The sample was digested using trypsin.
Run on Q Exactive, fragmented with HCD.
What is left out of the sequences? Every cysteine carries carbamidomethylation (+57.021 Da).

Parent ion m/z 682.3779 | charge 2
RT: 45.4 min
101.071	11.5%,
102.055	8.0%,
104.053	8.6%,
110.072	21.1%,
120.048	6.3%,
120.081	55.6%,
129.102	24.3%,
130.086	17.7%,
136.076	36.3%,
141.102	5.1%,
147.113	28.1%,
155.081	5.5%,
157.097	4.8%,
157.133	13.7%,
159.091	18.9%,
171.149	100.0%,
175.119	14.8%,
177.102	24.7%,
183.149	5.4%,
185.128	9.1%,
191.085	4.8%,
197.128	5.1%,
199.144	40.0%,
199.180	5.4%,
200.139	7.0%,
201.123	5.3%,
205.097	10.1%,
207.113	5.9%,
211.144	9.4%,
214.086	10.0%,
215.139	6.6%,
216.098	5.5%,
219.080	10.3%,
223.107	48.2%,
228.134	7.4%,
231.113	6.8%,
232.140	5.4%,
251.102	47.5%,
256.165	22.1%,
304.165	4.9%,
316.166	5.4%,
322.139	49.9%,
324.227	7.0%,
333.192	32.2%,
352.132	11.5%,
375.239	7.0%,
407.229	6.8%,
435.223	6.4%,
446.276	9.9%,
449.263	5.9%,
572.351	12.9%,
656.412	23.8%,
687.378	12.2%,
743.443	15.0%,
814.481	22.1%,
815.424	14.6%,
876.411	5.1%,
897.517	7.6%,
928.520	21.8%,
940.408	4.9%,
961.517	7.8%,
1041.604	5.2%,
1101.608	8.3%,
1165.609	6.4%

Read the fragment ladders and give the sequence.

The precursor appears at m/z 682.3779 with charge 2+; its neutral mass is 1362.741 Da.

Here is the y series, read from the C-terminus and starting from water plus a proton (19.018):
y1 147.113: +128.095 = K
y2 333.192: +186.079 = W
y3 446.276: +113.084 = L/I
y5 656.412: +210.136 = perhaps L/I + P (order unknown)
y6 743.443: +87.031 = S
y7 814.481: +71.038 = A
y8 961.517: +147.036 = M(+15.99)
y10 1165.609: +204.092 = perhaps F + G (order unknown)
The whole peptide (MH+) lies 198.14 above the last y ion, matching perhaps V + V

In the b series, reading runs from the N-terminus and begins at a proton (1.007):
b2 199.144: +198.137 = perhaps V + V
b3 256.165: +57.021 = G

Across the two ladders, b 256.165 to the complement of y 961.517: 147.07 = F

That gives [gap 198.137]GFM(ox)AS[gap 210.136]LWK; these steps do not settle the rest. Mass does not tell L from I, so L stands for either.

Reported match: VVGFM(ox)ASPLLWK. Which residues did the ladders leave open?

Gap 198.137 -> VV (198.137)
Gap 210.136 -> PL (210.137)
Total: 1362.737 Da calculated, 1362.741 Da from the precursor.

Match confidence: firm
Identified fragments:
  104.053 immonium M
  120.081 immonium F
  129.102 y1-H2O
  130.086 y1-NH3
  147.113 y1
  157.097 internal-VG
  159.091 immonium W
  171.149 a2
  177.102 internal-GF-CO
  183.149 internal-PL-CO
  191.085 internal-M(ox)A-CO
  199.144 b2
  205.097 internal-GF
  211.144 internal-PL
  219.080 internal-M(ox)A
  256.165 b3
  304.165 internal-VGF
  316.166 y2-NH3
  324.227 internal-PLL
  333.192 y2
  352.132 internal-GFM(ox)
  446.276 y3
  656.412 y5
  743.443 y6
  814.481 y7
  897.517 y8-CH4SO
  961.517 y8
  1101.608 y10-CH4SO
  1165.609 y10